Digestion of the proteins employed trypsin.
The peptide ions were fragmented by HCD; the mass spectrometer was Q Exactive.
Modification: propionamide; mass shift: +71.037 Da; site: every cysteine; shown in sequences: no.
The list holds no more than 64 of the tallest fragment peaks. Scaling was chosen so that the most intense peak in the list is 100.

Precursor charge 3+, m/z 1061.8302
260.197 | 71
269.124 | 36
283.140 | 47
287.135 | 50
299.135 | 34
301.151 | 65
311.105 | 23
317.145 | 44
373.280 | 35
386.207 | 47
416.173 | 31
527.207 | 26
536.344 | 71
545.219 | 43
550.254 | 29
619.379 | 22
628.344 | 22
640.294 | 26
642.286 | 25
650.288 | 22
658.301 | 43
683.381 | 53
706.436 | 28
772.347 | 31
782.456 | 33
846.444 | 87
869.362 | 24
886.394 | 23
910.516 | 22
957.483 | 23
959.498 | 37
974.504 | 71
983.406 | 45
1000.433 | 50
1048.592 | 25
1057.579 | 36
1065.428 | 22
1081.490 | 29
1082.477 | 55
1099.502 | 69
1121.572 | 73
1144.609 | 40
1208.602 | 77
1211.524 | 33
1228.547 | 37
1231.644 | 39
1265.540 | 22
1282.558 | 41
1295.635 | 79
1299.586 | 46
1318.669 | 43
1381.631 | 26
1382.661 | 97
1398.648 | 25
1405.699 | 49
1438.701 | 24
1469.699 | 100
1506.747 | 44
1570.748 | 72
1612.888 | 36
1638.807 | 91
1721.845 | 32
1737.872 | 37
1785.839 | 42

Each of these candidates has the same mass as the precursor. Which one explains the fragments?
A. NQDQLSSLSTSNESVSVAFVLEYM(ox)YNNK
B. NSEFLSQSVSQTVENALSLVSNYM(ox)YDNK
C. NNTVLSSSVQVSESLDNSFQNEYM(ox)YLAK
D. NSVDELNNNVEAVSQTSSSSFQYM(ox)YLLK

Option D.

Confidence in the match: 0.99
Labelled peaks: 260.197 y(2); 373.280 y(3); 536.344 y(4); 683.381 y(5); 846.444 y(6); 974.504 y(7); 1121.572 y(8); 1208.602 y(9); 1295.635 y(10); 1382.661 y(11); 1469.699 y(12); 1570.748 y(13); 1785.839 y(15); 301.151 b(3); 416.173 b(4); 545.219 b(5); 658.301 b(6); 772.347 b(7); 886.394 b(8); 1000.433 b(9); 1099.502 b(10); 1228.547 b(11); 1299.586 b(12); 1398.648 b(13); 619.379 y(5)-CH4SO; 957.483 y(7)-NH3; 1057.579 y(8)-CH4SO; 1144.609 y(9)-CH4SO; 1231.644 y(10)-CH4SO; 1318.669 y(11)-CH4SO; 1405.699 y(12)-CH4SO; 1506.747 y(13)-CH4SO; 1721.845 y(15)-CH4SO; 283.140 b(3)-H2O; 527.207 b(5)-H2O; 640.294 b(6)-H2O; 869.362 b(8)-NH3; 983.406 b(9)-NH3; 1081.490 b(10)-H2O; 1082.477 b(10)-NH3; 1211.524 b(11)-NH3; 1282.558 b(12)-NH3; 1381.631 b(13)-NH3; 299.135 internal-SQT-H2O; 311.105 internal-YM(ox); 317.145 internal-SQT; 386.207 internal-AVSQ